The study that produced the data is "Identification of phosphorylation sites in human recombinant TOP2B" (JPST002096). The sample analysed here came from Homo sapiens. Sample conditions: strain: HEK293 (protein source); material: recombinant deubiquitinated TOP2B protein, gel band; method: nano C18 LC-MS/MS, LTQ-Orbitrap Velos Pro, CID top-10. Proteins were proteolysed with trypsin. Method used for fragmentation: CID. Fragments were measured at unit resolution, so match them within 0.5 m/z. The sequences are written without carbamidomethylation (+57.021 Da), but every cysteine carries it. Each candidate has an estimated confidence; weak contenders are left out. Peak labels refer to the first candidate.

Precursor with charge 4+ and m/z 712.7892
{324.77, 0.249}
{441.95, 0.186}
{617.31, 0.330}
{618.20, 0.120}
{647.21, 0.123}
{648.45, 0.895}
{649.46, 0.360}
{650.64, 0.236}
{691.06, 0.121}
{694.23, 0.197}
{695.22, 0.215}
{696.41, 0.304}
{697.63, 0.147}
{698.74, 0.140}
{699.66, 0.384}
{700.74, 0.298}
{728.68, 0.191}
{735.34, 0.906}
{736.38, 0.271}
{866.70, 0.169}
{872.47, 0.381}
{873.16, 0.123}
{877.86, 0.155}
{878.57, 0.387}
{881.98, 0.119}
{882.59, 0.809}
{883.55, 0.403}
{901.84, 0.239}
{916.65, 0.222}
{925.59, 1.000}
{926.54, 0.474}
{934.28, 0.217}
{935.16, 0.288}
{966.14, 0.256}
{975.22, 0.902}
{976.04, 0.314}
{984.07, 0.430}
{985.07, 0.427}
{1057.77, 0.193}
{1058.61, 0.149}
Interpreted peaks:
648.45,y6
324.77,y6++
735.34,y7
882.59,y8
441.95,y8++
934.28,b17++
984.07,b18++
1057.77,b19++
881.98,b16-H2O++
925.59,b17-H2O++
649.46,y6 isotope
736.38,y7 isotope
883.55,y8 isotope
Match: SEDDSAKFDSNEEDSASVFSPSFGLK plus an iron(III) ion in place of three protons (+52.911 Da), site not determined (40%); else none of these (60%)
Precursor neutral mass: 2847.128 Da